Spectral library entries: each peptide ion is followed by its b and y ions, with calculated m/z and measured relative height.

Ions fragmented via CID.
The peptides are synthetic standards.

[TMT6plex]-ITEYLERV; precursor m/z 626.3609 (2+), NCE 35
274.187 20 y2
343.254 20 b1
444.302 7 b2
567.821 100 b7^2
573.345 47 b3
679.377 40 y5
736.408 33 b4
808.420 7 y6
849.492 40 b5
909.468 47 y7
978.535 53 b6

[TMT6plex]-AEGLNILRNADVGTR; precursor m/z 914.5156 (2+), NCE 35
301.207 2 b1
333.188 1 y3
430.250 4 b2
432.257 65 y4
487.271 2 b3
547.283 2 y5
600.355 3 b4
605.859 1 b9^2
618.321 2 y6
671.383 1 y12^2
698.891 16 b11^2
699.894 30 y13^2
714.398 6 b5
732.363 4 y7
748.425 3 b12^2
764.416 1 y14^2
776.936 2 b13^2
827.482 11 b6
888.465 5 y8
940.567 3 b7
1096.668 4 b8
1114.633 2 y10
1210.711 2 b9
1281.748 2 b10
1396.775 100 b11
1398.781 5 y13
1495.843 2 b12
1653.912 3 b14

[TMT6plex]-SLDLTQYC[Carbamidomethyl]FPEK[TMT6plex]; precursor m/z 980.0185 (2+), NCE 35
317.202 7 b1
376.276 34 y1
430.286 11 b2
505.318 4 y2
545.313 100 b3
602.371 93 y3
658.397 22 b4
749.440 38 y4
759.445 26 b5
887.504 45 b6
909.470 44 y5
1050.567 35 b7
1072.533 55 y6
1200.592 27 y7
1210.598 35 b8
1301.640 42 y8
1357.666 53 b9
1414.724 84 y9
1454.719 1 b10
1529.751 16 y10
1583.761 21 b11
1642.835 6 y11

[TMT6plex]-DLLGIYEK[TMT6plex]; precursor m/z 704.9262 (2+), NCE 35
345.197 77 b1
376.276 37 y1
458.281 50 b2
505.318 21 y2
571.365 60 b3
628.387 45 b4
668.382 77 y3
741.471 44 b5
781.466 17 y4
838.487 100 y5
904.534 20 b6
951.571 46 y6
1033.577 31 b7
1064.655 75 y7

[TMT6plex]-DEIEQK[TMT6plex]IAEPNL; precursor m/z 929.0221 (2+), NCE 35
343.198 4 y3
345.197 3 b1
474.240 5 b2
587.324 6 b3
601.345 12 b6^2
657.887 13 b7^2
693.406 18 b8^2
716.366 6 b4
757.927 100 b9^2
806.453 4 b10^2
844.425 3 b5
863.475 21 b11^2
1013.619 2 y7
1141.678 3 y8
1201.683 3 b6
1270.720 2 y9
1314.767 4 b7
1383.804 2 y10
1385.804 4 b8
1512.847 2 y11
1514.847 11 b9

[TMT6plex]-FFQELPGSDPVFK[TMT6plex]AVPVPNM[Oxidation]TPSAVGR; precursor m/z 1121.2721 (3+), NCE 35
524.307 2 b2
586.331 3 y6
652.366 5 b3
781.408 15 b4
894.492 27 b5
958.535 5 y16^2
976.040 14 b13^2
1011.559 19 b14^2
1045.510 14 y10
1048.567 3 b7
1056.595 97 y18^2
1061.093 100 b15^2
1135.599 2 b8
1159.153 24 b17^2
1234.662 25 y22^2
1241.631 42 y12
1250.625 61 b9
1264.701 2 b19^2
1291.204 8 y23^2
1340.699 7 y13
1347.678 3 b10
1388.743 2 b21^2
1411.736 7 y14
1419.755 3 y25^2
1446.747 2 b11
1493.289 5 y26^2
1565.838 2 b25^2
1593.815 2 b12

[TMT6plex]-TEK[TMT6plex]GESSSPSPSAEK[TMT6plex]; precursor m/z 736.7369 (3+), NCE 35
331.218 3 b1
376.276 29 y1
380.724 20 y5^2
409.263 3 b3^2
424.240 4 y6^2
437.774 6 b4^2
460.260 6 b2
472.766 8 y7^2
502.295 41 b5^2
505.318 18 y2
516.282 5 y8^2
545.811 16 b6^2
559.798 2 y9^2
576.355 26 y3
589.327 28 b7^2
603.314 4 y10^2
632.843 87 b8^2
663.387 20 y4
667.836 4 y11^2
681.369 6 b9^2
696.346 3 y12^2
724.885 100 b10^2
760.440 80 y5
773.412 2 b11^2
817.518 17 b3
847.472 100 y6
852.446 6 b13^2
874.975 22 y13^2
916.968 28 b14^2
939.496 9 y14^2
944.525 78 y7
1003.582 6 b5
1031.557 14 y8
1090.615 5 b6
1118.589 7 y9
1177.646 8 b7
1205.621 17 y10
1264.678 25 b8
1391.685 2 y12
1448.763 8 b10